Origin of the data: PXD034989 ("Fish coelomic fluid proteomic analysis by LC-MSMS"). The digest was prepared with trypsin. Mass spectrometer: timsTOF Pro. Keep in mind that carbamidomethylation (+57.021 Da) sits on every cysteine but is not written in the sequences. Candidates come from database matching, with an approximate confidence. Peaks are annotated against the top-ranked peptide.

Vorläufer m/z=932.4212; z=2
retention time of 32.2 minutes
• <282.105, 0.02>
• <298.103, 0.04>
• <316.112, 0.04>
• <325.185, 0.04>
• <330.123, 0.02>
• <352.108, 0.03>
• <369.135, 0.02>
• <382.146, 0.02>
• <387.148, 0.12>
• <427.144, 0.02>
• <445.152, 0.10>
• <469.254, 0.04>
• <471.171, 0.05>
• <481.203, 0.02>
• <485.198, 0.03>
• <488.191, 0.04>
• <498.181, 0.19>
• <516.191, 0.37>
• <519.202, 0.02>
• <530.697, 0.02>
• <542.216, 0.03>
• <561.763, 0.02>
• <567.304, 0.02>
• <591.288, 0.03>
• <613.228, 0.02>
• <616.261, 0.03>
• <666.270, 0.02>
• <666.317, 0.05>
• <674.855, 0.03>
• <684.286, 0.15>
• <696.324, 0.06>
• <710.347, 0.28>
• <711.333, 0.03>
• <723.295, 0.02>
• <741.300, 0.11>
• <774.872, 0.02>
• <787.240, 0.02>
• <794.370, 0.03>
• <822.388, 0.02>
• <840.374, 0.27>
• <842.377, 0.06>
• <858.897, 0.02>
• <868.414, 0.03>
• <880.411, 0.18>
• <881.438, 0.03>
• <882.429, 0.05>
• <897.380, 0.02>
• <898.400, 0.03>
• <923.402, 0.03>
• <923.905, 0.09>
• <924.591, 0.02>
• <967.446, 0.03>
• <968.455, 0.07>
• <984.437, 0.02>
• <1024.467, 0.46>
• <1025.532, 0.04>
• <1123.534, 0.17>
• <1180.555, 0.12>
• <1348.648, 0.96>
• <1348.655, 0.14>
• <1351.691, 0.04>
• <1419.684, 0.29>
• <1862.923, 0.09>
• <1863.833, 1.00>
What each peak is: 696.32 is y5+; 880.41 is y7+ +PS; 967.45 is y8+ +S; 1024.47 is y9+ +G; 1123.53 is y10+ +V; 1180.56 is y11+ +G; 1348.65 is y13+ +PA; 1419.68 is y14+ +A; 710.35 is y14++; 774.87 is y15++ +E; 316.11 is b3+ +EGE; 445.15 is b4+ +E; 516.19 is b5+ +A; 684.29 is b7+ +PA; 741.30 is b8+ +G; 840.37 is b9+ +V; 897.38 is b10+ +G; 984.44 is b11+ +S; 666.32 is y13-NH3++; 858.90 is y17-H2O++; 298.10 is b3-H2O+; 427.14 is b4-H2O+; 498.18 is b5-H2O+; 666.27 is b7-H2O+; 723.30 is b8-H2O+; 923.40 is precursor-H2O++; 923.91 is precursor-NH3++; 1863.83 is precursor+; 325.19 is internal-PAGV; 387.15 is internal-GEEA
Possible peptides:
  EGEEAPAGVGSPSETQYR, probability 99%
Theoretical neutral mass: 1862.8282 Da
Precursor error: -0.2 ppm
Bonds covered: 9 of 17
Precursor neutral mass: 1862.828 Da
Order not shown by the fragments: E1-E3, P6-A7, P12-S13, E14-R18